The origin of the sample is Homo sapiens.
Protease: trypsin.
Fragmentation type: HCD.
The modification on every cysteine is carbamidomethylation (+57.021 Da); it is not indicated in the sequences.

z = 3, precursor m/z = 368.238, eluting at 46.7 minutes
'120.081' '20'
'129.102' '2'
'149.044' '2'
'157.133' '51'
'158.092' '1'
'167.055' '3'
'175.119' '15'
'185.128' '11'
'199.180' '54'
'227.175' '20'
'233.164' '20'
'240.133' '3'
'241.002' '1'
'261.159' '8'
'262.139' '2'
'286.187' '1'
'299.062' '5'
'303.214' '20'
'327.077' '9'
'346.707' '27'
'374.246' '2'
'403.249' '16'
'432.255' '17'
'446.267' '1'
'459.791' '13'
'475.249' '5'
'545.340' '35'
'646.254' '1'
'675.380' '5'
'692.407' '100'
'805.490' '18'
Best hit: ALLIFLEKR (confident, 99%)
Mods: none; Elemental formula: C53H91N13O12; Monoisotopic mass: 1101.6910 Da; Explained intensity: 93%; Source protein: Chaperone Ric-8A (RIC8A, Q9NPQ8); Location: 312-320; Stretches of unproven order: A1-L2
Annotation:
* 175.119 = y1
* 303.214 = y2
* 432.255 = y3
* 545.340 = y4
* 692.407 = y5
* 346.707 = y5++
* 805.490 = y6
* 403.249 = y6++
* 459.791 = y7++
* 185.128 = b2
* 158.092 = y1-NH3
* 286.187 = y2-NH3
* 675.380 = y5-NH3
* 157.133 = a2
* 199.180 = internal LL-CO
* 227.175 = internal LL
* 233.164 = internal IF-CO
* 261.159 = internal IF
* 374.246 = internal LIF
* 120.081 = imm(F)